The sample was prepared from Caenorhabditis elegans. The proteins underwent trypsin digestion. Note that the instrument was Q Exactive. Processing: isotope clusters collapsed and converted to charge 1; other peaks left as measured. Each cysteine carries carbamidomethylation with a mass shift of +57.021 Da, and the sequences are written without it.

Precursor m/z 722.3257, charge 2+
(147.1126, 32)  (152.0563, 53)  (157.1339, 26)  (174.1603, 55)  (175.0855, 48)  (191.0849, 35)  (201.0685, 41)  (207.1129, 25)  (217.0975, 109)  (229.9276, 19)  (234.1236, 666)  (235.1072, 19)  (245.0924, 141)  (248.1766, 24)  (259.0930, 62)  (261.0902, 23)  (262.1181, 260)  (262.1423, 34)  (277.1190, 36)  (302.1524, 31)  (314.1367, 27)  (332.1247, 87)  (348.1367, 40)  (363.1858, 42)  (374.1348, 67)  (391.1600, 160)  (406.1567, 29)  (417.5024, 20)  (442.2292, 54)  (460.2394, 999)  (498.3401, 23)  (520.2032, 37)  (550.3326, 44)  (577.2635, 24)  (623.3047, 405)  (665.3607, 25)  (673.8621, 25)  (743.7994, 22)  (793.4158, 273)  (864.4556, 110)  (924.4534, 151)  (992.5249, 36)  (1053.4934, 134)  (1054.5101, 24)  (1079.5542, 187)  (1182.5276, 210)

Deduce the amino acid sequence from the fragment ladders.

Taking the precursor at m/z 722.3257 with its charge of 2+, we get a neutral mass of 1442.637 Da.

Take water plus a proton (19.018) as the start and read the y series from the C-terminus:
y1 147.1126: +128.0948 = K
y2 262.1423: +115.0297 = D
y3 363.1858: +101.0435 = T
y4 460.2394: +97.0536 = P
y5 623.3047: +163.0653 = Y
y7 793.4158: +170.1111 = a mass that would fit A + V, or G + L/I
y8 924.4534: +131.0376 = M
y9 1053.4934: +129.0400 = E
How far from the last y ion to MH+? 390.15 = a gap that this step does not resolve

The b-ion series, read from the N-terminus, with a start of 1.007 (one proton):
b2 262.1181: +261.1108 = a mass that would fit F + N
b3 391.1600: +129.0419 = E
b4 520.2032: +129.0432 = E
b(n) 1182.5276: +662.3244 = a gap that this step does not resolve
Final b -> MH+ less water: 243.11 = a mass that would fit D + K, or G + W

Reading, N- to C-terminus: [261.1108 Da]EEM[170.1111 Da]YPTDK (unresolved stretches are given as masses).

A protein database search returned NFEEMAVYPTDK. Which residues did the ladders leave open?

- NF: calculated 261.111, observed 261.1108
- AV: calculated 170.106, observed 170.1111
The peptide's calculated mass is 1442.639 Da.

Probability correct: 99%
Explained peaks:
| m/z | ion |
|---|---|
| 147.1126 | y1 +K |
| 262.1423 | y2 +D |
| 363.1858 | y3 +T |
| 460.2394 | y4 +P |
| 623.3047 | y5 +Y |
| 793.4158 | y7 +AV |
| 924.4534 | y8 +M |
| 1053.4934 | y9 +E |
| 262.1181 | b2 +NF |
| 391.1600 | b3 +E |
| 520.2032 | b4 +E |
| 1182.5276 | b10 |
| 442.2292 | y4-H2O |
| 245.0924 | b2-NH3 |
| 374.1348 | b3-NH3 |
| 234.1236 | a2 |
| 259.0930 | internal EE |
| 261.0902 | internal EM |
| 277.1190 | internal FE |
| 302.1524 | internal MAV |
| 314.1367 | internal PTD |
| 332.1247 | internal EMA |